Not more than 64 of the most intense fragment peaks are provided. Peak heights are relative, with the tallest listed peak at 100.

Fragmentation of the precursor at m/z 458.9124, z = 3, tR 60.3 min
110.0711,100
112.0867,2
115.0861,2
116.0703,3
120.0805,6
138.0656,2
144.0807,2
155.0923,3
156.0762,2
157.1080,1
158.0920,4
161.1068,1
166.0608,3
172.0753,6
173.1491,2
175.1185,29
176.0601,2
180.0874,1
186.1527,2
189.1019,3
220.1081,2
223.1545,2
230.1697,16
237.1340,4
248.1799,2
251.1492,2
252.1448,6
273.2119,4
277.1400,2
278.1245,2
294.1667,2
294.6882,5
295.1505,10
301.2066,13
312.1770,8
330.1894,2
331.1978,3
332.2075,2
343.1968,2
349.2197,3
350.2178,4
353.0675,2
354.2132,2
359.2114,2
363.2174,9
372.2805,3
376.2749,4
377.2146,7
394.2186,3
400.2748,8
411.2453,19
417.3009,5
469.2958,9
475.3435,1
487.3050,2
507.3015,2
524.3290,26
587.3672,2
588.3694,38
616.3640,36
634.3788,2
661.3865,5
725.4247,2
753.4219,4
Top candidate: [TMT6plex]-AVS[Phospho]FHLVHR
ID confidence: almost certain
Elemental formula: C57[13C]4H97N17[15N]O16P
Theoretical neutral mass: 1373.7172 Da
Mass error: -1.3 ppm
Explained intensity: 71%
From protein: Protein LTV1 homolog (LTV1, Q96GA3)
Protein positions: 15-23
Measured neutral mass: 1373.715 Da
Order taken from the database: S3-F4
Peak labels:
* 175.1185 = y1+
* 312.1770 = y2+
* 411.2453 = y3+
* 524.3290 = y4+
* 661.3865 = y5+
* 331.1978 = y5++
* 301.2066 = b1+
* 400.2748 = b2+
* 157.1080 = y1-H2O+
* 158.0920 = y1-NH3+
* 294.1667 = y2-H2O+
* 295.1505 = y2-NH3+
* 394.2186 = y3-NH3+
* 507.3015 = y4-NH3+
* 469.2958 = b3-H3PO4+
* 616.3640 = b4-H3PO4+
* 753.4219 = b5-H3PO4+
* 377.2146 = b5-H3PO4++
* 273.2119 = a1+
* 372.2805 = a2+
* 223.1545 = int. HL-CO
* 237.1340 = int. VH
* 251.1492 = int. HL
* 350.2178 = int. HLV
* 110.0711 = imm(H)
* 112.0867 = imm(R-NH3)
* 120.0805 = imm(F)
* 230.1697 = intact tag

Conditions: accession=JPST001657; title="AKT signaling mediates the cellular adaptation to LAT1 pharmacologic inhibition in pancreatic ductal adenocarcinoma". The sample is from Homo sapiens. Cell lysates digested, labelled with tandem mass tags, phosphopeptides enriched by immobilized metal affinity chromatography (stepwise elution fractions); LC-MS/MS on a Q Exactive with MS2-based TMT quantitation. enzyme=trypsin. Acquisition instrument: Q Exactive.